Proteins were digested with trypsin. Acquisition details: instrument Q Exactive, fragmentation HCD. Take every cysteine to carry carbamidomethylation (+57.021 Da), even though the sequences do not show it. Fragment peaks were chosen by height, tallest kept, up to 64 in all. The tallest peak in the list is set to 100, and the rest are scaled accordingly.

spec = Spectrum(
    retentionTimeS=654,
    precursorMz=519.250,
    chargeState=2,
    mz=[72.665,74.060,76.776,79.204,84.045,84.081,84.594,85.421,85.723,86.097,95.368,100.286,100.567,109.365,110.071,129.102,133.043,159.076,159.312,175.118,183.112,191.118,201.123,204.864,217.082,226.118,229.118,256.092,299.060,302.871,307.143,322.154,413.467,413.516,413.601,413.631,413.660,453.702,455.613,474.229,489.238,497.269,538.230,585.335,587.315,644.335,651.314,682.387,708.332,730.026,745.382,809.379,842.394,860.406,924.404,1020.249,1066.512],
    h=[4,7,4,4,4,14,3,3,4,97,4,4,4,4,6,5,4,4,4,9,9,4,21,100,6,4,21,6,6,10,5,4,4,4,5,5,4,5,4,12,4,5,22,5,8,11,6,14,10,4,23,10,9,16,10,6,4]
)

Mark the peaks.
175.118 -> y1 +R, 322.154 -> y2 +M(ox), 538.230 -> y4 +SE, 651.314 -> y5 +L, 708.332 -> y6 +G, 809.379 -> y7 +T, 924.404 -> y8 +D, 229.118 -> b2 +ID, 474.229 -> y4-CH4SO, 587.315 -> y5-CH4SO, 644.335 -> y6-CH4SO, 745.382 -> y7-CH4SO, 860.406 -> y8-CH4SO, 453.702 -> y8-H2O 2+, 201.123 -> a2, 74.060 -> Imm-T, 84.045 -> Imm-E-H2O, 86.097 -> Imm-L/I

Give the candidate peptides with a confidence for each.
IDTGLSEM(ox)R (very high)